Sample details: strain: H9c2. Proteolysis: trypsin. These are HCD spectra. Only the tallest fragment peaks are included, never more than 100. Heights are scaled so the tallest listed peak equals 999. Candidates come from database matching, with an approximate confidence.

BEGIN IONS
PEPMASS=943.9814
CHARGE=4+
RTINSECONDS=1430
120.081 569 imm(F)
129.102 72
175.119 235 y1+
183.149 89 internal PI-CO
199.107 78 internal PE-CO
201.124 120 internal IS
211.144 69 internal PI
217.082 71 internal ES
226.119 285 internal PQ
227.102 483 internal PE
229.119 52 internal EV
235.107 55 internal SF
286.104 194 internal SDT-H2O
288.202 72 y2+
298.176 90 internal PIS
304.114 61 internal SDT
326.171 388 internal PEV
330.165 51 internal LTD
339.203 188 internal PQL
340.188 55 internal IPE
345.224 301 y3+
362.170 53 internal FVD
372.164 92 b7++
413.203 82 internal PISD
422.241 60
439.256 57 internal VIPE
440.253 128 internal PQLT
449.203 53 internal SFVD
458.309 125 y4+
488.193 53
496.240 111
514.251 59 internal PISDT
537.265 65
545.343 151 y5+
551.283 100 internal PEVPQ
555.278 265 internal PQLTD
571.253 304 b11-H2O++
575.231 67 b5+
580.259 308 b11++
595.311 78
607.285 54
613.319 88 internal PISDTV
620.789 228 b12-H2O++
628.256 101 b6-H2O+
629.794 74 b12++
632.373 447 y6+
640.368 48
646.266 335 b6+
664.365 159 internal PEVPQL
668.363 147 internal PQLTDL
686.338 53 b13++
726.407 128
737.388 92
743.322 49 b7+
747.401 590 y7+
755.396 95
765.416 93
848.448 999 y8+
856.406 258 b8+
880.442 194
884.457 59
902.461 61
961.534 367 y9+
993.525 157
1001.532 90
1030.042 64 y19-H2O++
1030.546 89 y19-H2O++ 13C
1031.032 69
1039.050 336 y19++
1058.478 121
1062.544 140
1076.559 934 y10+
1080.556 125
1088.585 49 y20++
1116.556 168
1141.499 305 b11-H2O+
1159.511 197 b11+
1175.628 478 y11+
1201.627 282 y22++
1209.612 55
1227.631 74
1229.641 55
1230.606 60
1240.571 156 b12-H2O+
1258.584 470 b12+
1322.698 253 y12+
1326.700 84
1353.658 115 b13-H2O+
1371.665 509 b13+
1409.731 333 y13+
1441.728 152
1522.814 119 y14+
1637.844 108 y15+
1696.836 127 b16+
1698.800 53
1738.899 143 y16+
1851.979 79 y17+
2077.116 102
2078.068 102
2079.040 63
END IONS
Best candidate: DDKESAPISDTVIPEVPQLTDLSFVDITDSSIGLR
Chance of being right: 99%
PTMs: none; Formula: C164H266N40O61; Calculated monoisotopic mass: 3771.8942 Da; Share of listed intensity explained: 83%; Bond coverage: 26 of 34; Stretches of unproven order: D1-S5, S9-T11, P14-E15, P17-Q18